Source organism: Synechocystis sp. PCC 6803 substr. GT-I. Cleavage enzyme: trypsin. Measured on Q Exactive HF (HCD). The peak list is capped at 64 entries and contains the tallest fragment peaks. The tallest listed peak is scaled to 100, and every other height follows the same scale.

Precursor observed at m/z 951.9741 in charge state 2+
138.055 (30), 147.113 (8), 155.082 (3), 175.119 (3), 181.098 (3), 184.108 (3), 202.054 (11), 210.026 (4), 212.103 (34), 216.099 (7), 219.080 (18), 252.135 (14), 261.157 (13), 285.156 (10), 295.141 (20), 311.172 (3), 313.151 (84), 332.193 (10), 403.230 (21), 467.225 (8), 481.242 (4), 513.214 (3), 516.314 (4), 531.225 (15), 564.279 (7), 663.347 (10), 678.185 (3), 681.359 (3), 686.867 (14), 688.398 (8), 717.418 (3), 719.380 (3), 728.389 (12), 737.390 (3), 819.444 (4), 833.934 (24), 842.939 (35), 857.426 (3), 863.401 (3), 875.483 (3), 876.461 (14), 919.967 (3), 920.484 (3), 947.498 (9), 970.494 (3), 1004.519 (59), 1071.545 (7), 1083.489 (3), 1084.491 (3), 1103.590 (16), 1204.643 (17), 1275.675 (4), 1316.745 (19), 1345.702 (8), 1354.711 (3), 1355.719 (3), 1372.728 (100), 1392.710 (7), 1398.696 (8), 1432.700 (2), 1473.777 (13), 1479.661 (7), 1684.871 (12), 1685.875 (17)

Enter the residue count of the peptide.
Residue count: 20.

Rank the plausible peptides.
AM[Oxidation]PNTPATVGAGMTAIAANK
Est. probability: 99%

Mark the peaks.
ion	m/z
y1	147.113
y2	261.157
y3	332.193
y4	403.230
y5	516.314
y7	688.398
y8	819.444
y9	876.461
y10	947.498
y11	1004.519
y12	1103.590
y13	1204.643
y14	1275.675
y15	1372.728
y15++	686.867
y16	1473.777
y16++	737.390
y18	1684.871
y18++	842.939
b2	219.080
b5	531.225
y15-H2O	1354.711
y16-H2O++	728.389
y18-H2O++	833.934
b2-CH4SO	155.082
b3-CH4SO	252.135
b5-CH4SO	467.225
b5-H2O	513.214
b6-CH4SO	564.279
internal PN-CO	184.108
internal PN	212.103
internal NT	216.099
internal VGAG	285.156
internal PNT-H2O	295.141
internal PNT	313.151
internal PNTPA	481.242
y15-H2O iso1	1355.719
y18 iso1	1685.875

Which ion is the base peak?
You are looking at y15 at m/z 1372.728, which corresponds to the last 15 residues (PATVGAGMTAIAANK), charge 1+.

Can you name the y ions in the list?
y1, y2, y3, y4, y5, y7, y8, y9, y10, y11, y12, y13, y14, y15, y16 and y18.

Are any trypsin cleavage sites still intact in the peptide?
Count: 0.

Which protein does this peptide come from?
Pyrroline-5-carboxylate reductase (proC, P74572), residues 116 to 135.